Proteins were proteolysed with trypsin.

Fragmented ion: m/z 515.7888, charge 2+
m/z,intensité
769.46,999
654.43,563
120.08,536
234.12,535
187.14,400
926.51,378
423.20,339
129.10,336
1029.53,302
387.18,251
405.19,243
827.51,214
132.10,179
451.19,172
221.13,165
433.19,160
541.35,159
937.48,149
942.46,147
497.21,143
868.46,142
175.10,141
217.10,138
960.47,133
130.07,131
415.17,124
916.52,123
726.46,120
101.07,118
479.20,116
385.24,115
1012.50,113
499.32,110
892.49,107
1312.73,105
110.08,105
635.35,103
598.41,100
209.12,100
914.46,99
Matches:
  NFDLRPGVL [high, 95%]
Mods: none
Theoretical neutral mass: 1029.5607 Da
Error: +2.2 ppm
Explained intensity: 35%
Bond coverage: 5 of 8
Observed mass: 1029.563 Da
Residues whose order the peaks leave open: R5-V8
Annotated peaks:
132.10: y(1)
541.35: y(5)
654.43: y(6)
769.46: y(7)
916.52: y(8)
234.12: a(2)
120.08: Imm-F